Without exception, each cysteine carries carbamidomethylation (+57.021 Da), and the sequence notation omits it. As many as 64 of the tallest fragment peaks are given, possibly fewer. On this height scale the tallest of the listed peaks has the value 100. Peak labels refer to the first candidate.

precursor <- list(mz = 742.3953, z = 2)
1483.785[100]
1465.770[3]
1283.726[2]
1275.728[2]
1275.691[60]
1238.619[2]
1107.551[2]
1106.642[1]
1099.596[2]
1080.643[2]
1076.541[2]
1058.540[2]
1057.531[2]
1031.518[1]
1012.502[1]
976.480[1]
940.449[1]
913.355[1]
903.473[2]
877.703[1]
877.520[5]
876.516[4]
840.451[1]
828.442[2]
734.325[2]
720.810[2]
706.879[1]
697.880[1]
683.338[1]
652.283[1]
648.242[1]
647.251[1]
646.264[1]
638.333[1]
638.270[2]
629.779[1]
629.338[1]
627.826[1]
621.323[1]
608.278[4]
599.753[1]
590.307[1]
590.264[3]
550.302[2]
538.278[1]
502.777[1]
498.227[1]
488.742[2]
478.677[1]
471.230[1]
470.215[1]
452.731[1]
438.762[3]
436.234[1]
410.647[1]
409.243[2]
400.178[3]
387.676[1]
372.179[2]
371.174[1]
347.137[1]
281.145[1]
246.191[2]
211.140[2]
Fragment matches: 409.243 [y3], 876.516 [y8], 438.762 [y8(2+)], 1275.691 [y12], 706.879 [y13(2+)], 608.278 [b6], 976.480 [b10], 488.742 [b10(2+)], 538.278 [b11(2+)], 1238.619 [b12], 629.338 [y12-H2O(2+)], 697.880 [y13-H2O(2+)], 590.264 [b6-H2O], 1057.531 [b11-H2O], 1483.785 [prec]
Suggested sequence: AHPSSQPLASVYVK 0.90
PTMs: none | Elemental formula: C67H106N18O20 | Theoretical neutral mass: 1482.7831 Da | Error: -4.7 ppm | Neutral mass: 1482.776 Da

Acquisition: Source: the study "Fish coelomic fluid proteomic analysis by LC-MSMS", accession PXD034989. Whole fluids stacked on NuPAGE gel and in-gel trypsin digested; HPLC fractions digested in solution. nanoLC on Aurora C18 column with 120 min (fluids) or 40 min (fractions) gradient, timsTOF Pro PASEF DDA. Protease used: trypsin. Run on timsTOF Pro.